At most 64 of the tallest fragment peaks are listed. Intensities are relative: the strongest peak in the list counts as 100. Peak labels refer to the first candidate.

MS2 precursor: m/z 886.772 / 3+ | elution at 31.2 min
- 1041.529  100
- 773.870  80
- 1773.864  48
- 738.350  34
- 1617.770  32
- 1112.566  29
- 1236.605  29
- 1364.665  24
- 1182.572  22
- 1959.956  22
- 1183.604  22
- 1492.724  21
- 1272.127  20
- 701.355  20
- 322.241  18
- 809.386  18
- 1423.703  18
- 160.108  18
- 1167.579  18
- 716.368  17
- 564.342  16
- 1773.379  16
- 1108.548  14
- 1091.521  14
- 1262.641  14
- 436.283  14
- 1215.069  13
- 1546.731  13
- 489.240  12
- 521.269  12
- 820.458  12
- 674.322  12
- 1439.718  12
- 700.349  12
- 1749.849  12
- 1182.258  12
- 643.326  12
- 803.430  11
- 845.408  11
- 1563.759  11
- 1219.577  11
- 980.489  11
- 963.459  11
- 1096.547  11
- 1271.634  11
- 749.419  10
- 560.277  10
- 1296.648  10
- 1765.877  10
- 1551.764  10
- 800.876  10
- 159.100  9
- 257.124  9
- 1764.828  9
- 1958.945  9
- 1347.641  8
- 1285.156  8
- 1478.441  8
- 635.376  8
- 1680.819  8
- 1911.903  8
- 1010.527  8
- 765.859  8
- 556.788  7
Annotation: y10 = 1041.53 | b12 = 1617.77 | y11 = 1112.57 | c8 = 1236.61 | c9 = 1364.67 | c15 = 1959.96 | y12 = 1183.60 | c10 = 1492.72 | z7+H = 701.36 | z14 = 1423.70 | z12 = 1167.58 | y7 = 716.37 | c2 = 564.34 | c7 = 1108.55 | b7 = 1091.52 | c1 = 436.28 | b11 = 1546.73 | y4 = 489.24 | y10(2+) = 521.27 | c5 = 820.46 | y14 = 1439.72 | z7 = 700.35 | z6 = 643.33 | b5 = 803.43 | y8 = 845.41 | c11 = 1563.76 | b8 = 1219.58 | c6 = 980.49 | b6 = 963.46 | z11 = 1096.55 | c4 = 749.42 | y5 = 560.28 | z13+H = 1296.65 | z15 = 1551.76 | z1 = 159.10 | internal QQ = 257.12 | c15-H = 1958.95 | b9 = 1347.64 | c3 = 635.38 | z16+H = 1680.82 | z18+H = 1911.90 | y11(2+) = 556.79
Possible identities:
- (tmtpro)-NQANAC(cam)QQQQAAPVEGVAGEQR: 99%
Bonds covered: 18 of 21; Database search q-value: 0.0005; Protein's organism: Homo sapiens; Measured neutral mass: 2657.294 Da

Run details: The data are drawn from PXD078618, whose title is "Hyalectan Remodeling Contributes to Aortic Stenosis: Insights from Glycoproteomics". The sample was sourced from Homo sapiens. Sample details: material: aortic valve leaflet; extract: guanidine HCl extract, glycopeptide enriched (HILIC-Z); multiplexed groups: control valve, noncalcified and calcified regions of diseased valve, pooled reference. Digestion was done with trypsin. The spectra come from Orbitrap Ascend, and fragmentation was by EThcD.